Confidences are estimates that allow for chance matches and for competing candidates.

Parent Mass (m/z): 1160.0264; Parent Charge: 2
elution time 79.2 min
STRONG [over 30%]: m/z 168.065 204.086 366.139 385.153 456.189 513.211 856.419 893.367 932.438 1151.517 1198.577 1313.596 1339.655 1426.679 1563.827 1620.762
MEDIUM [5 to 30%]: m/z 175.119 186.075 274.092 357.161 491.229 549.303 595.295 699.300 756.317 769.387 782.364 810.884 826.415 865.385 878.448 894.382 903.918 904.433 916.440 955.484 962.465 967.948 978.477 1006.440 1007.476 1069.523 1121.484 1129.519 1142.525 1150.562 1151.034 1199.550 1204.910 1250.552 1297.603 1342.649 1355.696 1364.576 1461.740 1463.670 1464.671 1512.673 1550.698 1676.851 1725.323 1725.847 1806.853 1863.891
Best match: C(+57.02)Q(-17.03)IAGWGHLDENVSGYSSSLR [more likely than not]
Peak identities:
y1	175.12
a3	357.16
b3	385.15
b4	456.19
b5	513.21
y5	549.30
b6	699.30
b7	756.32
y7	769.39
y14^2	782.36
y15^2	810.88
y8	856.42
b8	893.37
y16^2	903.92
y17^2	932.44
y9	955.48
y18^2	967.95
b9	1006.44
y10	1069.52
b10	1121.48
precursor-H2O^2	1151.03
precursor-NH3^2	1151.52
y11	1198.58
y12	1313.60
b12	1364.58
y13	1426.68
b14	1550.70
y15	1620.76
y16	1806.85
y17	1863.89

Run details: Sampled organism(s): Homo sapiens. Conditions of this sample: material: depleted plasma; treatment: adalimumab; clinical group: axial spondyloarthritis, non-responder. Peptides were generated by digestion with trypsin. What were the spectra measured on? Q Exactive HF.